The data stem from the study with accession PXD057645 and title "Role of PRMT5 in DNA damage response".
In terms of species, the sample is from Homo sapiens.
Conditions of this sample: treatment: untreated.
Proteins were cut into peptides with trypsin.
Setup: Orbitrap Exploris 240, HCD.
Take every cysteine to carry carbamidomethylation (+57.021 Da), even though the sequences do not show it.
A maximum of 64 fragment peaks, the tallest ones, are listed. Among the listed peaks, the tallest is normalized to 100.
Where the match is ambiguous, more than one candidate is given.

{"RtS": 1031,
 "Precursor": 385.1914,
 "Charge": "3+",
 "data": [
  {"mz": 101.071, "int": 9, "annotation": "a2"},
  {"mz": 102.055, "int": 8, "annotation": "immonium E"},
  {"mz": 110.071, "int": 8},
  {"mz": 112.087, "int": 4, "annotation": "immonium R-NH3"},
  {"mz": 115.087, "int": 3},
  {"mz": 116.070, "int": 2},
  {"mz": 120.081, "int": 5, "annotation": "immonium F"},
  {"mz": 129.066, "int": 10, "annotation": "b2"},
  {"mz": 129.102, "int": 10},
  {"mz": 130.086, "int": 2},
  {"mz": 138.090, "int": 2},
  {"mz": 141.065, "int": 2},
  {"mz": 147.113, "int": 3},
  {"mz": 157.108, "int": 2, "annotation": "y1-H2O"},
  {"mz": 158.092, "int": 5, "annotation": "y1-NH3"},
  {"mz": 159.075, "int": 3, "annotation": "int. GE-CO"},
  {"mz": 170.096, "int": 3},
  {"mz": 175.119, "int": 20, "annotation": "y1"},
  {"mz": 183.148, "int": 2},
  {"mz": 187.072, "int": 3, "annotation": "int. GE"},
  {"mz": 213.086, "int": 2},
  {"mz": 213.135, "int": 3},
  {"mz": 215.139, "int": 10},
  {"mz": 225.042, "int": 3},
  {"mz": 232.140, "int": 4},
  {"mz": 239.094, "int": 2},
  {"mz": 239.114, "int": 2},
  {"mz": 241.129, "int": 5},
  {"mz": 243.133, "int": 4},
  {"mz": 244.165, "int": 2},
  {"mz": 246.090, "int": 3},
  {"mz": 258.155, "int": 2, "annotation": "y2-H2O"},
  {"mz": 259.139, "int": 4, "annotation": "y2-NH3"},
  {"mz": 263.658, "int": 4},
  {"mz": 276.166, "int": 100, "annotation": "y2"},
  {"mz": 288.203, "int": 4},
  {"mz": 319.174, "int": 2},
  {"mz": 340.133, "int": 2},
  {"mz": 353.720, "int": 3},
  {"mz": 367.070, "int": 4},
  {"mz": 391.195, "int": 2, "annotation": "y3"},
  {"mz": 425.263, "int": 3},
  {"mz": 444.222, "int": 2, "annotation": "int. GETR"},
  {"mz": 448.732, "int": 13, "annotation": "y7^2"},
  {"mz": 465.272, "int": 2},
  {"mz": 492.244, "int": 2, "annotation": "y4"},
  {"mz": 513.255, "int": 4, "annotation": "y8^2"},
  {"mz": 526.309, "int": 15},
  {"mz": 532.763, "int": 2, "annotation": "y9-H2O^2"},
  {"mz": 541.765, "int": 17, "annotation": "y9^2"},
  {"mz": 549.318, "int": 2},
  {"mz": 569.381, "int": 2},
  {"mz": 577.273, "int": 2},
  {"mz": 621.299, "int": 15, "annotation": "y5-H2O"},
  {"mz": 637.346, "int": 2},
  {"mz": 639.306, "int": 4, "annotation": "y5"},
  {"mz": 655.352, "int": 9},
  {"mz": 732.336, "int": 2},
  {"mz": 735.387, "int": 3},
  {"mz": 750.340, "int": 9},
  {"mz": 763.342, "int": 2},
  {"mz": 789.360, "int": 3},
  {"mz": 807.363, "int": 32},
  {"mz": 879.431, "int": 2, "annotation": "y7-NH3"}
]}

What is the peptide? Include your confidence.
{"AGETRFTDTR": "99%"}

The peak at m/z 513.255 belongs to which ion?
m/z 513.255, ion y8^2, the last 8 residues (ETRFTDTR), charge 2+.

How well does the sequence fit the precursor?
The m/z calculates to 385.1914, so the error is 0.0 ppm.

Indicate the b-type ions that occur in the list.
b2.

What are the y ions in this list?
y1, y2, y3, y4, y5, y7, y8 and y9.